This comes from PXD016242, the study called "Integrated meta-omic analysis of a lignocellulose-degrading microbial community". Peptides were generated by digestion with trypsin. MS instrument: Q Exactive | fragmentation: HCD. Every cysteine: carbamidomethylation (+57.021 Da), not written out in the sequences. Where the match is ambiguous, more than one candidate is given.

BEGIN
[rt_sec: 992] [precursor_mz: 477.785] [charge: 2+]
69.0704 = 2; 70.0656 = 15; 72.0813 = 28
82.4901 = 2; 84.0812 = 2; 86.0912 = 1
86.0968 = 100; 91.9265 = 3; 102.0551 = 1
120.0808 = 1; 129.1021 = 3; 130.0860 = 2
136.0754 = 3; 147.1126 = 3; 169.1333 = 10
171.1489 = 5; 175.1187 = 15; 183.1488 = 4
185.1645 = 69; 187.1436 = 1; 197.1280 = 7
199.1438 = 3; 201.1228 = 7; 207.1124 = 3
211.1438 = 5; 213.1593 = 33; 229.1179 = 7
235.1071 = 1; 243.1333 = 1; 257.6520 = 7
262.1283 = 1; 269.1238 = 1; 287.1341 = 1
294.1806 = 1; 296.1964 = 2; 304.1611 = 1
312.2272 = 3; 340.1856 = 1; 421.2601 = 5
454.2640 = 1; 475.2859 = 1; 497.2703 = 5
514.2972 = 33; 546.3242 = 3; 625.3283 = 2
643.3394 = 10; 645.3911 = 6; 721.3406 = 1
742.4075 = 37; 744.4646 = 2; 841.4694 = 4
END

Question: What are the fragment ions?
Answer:
| m/z | ion |
|---|---|
| 70.07 | Imm-P |
| 72.08 | Imm-V |
| 86.10 | Imm-L/I |
| 102.06 | Imm-E |
| 171.15 | int VV-28 |
| 175.12 | y(1) |
| 183.15 | int PL-28 |
| 185.16 | a(2) |
| 199.14 | int VV |
| 201.12 | int VE-28 |
| 211.14 | int PL |
| 213.16 | b(2) |
| 229.12 | int VE |
| 243.13 | int LE |
| 257.65 | y(4)^2+ |
| 287.13 | y(2)-17 |
| 304.16 | y(2) |
| 312.23 | b(3) |
| 340.19 | int EPL |
| 497.27 | y(4)-17 |
| 514.30 | y(4) |
| 625.33 | y(5)-18 |
| 643.34 | y(5) |
| 742.41 | y(6) |
| 841.47 | y(7) |

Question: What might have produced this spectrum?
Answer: IVVEPLER
Confidence in the match: high
Close rivals: n/a

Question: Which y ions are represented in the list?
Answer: y1, y2, y4, y5, y6 and y7.